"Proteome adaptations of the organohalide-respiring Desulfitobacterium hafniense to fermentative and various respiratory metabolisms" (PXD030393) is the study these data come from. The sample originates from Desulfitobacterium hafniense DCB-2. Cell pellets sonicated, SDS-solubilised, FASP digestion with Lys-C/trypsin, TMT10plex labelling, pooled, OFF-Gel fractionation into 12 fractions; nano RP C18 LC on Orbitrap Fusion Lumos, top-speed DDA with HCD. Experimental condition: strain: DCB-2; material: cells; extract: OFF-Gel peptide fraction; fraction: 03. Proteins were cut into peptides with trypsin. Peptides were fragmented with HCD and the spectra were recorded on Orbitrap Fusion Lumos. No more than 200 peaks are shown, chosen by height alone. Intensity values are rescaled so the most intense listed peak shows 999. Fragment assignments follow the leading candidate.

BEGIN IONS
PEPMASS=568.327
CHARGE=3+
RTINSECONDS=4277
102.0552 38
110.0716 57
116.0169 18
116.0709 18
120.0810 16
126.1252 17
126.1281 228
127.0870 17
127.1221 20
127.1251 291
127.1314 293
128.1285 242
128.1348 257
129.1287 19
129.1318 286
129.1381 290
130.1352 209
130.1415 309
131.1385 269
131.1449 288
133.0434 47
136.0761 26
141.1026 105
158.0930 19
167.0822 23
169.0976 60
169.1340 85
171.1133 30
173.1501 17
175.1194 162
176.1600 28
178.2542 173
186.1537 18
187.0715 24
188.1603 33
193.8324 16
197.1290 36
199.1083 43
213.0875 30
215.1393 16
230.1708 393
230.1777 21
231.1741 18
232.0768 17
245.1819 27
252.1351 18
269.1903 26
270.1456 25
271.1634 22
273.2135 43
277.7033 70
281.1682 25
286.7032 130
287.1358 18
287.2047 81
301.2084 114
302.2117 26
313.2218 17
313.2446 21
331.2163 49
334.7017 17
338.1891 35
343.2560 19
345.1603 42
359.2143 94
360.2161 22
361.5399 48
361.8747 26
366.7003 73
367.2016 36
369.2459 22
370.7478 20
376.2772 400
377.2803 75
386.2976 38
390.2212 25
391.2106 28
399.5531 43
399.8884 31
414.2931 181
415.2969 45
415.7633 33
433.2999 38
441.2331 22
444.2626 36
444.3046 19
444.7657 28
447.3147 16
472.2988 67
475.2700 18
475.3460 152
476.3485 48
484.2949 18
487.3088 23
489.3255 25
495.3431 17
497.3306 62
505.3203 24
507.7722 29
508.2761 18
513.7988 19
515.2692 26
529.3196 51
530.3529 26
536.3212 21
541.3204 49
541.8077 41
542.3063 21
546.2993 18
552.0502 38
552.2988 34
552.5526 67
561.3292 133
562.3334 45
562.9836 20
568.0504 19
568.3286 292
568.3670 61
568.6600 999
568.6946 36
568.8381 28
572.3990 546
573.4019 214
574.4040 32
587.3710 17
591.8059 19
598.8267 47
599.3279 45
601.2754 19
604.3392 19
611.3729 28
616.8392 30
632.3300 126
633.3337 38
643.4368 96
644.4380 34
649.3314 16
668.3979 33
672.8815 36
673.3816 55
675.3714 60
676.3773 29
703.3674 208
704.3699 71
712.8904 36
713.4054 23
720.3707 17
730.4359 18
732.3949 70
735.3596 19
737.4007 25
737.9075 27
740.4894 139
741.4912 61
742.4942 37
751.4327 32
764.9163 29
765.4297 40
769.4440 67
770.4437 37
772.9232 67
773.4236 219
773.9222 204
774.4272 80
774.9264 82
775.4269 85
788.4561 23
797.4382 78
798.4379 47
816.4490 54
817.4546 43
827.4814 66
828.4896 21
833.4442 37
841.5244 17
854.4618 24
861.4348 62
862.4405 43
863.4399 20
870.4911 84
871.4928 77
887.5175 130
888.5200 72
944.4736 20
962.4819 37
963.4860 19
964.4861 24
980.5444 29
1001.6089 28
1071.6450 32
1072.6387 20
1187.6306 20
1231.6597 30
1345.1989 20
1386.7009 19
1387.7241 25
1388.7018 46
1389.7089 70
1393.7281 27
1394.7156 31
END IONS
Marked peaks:
- immonium E, 102.0552
- reporter, 126.1252
- reporter, 126.1281
- reporter, 127.1221
- reporter, 127.1251
- reporter, 127.1314
- reporter, 128.1285
- reporter, 128.1348
- reporter, 129.1287
- reporter, 129.1318
- reporter, 129.1381
- reporter, 130.1352
- reporter, 130.1415
- reporter, 131.1385
- reporter, 131.1449
- immonium C(cam), 133.0434
- y(1)-NH3, 158.0930
- y(1), 175.1194
- intact tag, 230.1708
- intact tag 13C, 231.1741
- y(2)-NH3, 287.1358
- y(3)^2+, 331.2163
- b(1), 359.2143
- b(1) 13C, 360.2161
- y(5)^2+, 444.2626
- a(2), 444.3046
- y(5)^2+ 13C, 444.7657
- b(2), 472.2988
- y(7)^2+, 536.3212
- parent^3+, 568.3286
- a(3), 604.3392
- b(3), 632.3300
- b(3) 13C, 633.3337
- y(9)^2+, 672.8815
- y(9)^2+ 13C, 673.3816
- b(4), 703.3674
- b(4) 13C, 704.3699
- a(5), 788.4561
- b(5), 816.4490
- b(5) 13C, 817.4546
- y(5)-NH3, 870.4911
- y(5)-NH3 13C, 871.4928
- y(5), 887.5175
- y(5) 13C, 888.5200
- y(7), 1071.6450
Match: [+229.1629]-ELC[+57.0215]ALPEK[+229.1629]ER - 0.90
PTMs: a TMT 6/10/11-plex tag on the N-terminus, carbamidomethylation on C3 and a TMT 6/10/11-plex tag on K8 | Formula: C68[13C]8H129N17[15N]2O22S | Explained intensity: 39% | Bond coverage: 7 of 9 | Taxon: Desulfitobacterium hafniense
Further peaks fit a co-eluting peptide: [+229.1629]-ALM[+15.9949]NGETPAPVK[+229.1629] (3+, m/z 567.99): y(1) 376.2772, b(2) 414.2931, y(2) 475.3460, b(3) 561.3292, y(3) 572.3990, y(4) 643.4368, b(4) 675.3714, b(5) 732.3949, y(5) 740.4894, b(6) 861.4348, b(7) 962.4819